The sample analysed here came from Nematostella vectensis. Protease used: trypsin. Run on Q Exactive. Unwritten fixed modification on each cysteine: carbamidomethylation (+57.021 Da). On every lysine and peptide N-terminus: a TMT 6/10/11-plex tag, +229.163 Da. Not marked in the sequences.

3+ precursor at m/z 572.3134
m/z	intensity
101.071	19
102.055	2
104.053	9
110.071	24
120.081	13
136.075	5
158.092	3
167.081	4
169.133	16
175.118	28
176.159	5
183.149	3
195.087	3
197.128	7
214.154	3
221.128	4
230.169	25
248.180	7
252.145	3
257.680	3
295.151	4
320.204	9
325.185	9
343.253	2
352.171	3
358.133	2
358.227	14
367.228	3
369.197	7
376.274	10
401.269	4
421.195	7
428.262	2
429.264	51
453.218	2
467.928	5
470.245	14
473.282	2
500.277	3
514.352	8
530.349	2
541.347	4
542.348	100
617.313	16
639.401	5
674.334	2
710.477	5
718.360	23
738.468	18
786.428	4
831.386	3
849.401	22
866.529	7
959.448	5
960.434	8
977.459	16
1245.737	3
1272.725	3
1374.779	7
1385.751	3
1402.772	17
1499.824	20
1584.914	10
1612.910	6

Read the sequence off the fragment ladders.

Precursor m/z 572.3134 at 3+ works out to 1713.918 Da neutral mass.

From the C-terminus, the y series, with water plus one proton (19.018) as its origin:
y1 175.118: +156.100 = R
y3 369.197: +194.079 = a gap consistent with G + H
y4 470.245: +101.048 = T
y5 617.313: +147.068 = F
y6 718.360: +101.047 = T
y7 849.401: +131.041 = M
y8 977.459: +128.058 = Q
Interval from the last y ion to the full peptide (MH+): 737.47 = a gap of unknown composition

b ladder, read from the N-terminal end, beginning with a proton (1.007):
b1 358.227: +357.220 = Q with the terminal +229.16
b2 429.264: +71.037 = A
b3 542.348: +113.084 = L/I
b4 639.401: +97.053 = P
b5 738.468: +99.067 = V
b6 866.529: +128.061 = Q

So far the sequence reads QALPVQMTFT[194.079]R, with masses in place of the unread parts. Mass does not tell L from I, so L stands for either.

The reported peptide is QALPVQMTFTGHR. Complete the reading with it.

- GH: calculated 194.080, observed 194.079
The peptide's calculated mass is 1713.919 Da.

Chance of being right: 99%
What each peak is: 175.118 [y1] | 369.197 [y3] | 470.245 [y4] | 617.313 [y5] | 718.360 [y6] | 849.401 [y7] | 977.459 [y8] | 358.227 [b1] | 429.264 [b2] | 542.348 [b3] | 639.401 [b4] | 738.468 [b5] | 866.529 [b6] | 158.092 [y1-NH3] | 295.151 [y2-NH3] | 352.171 [y3-NH3] | 453.218 [y4-NH3] | 831.386 [y7-H2O] | 959.448 [y8-H2O] | 960.434 [y8-NH3] | 1385.751 [b11-H2O] | 401.269 [a2] | 514.352 [a3] | 710.477 [a5] | 169.133 [internal PV-CO] | 195.087 [internal GH] | 197.128 [internal PV] | 325.185 [internal PVQ] | 101.071 [Imm-Q] | 104.053 [Imm-M] | 110.071 [Imm-H] | 120.081 [Imm-F] | 230.169 [intact tag]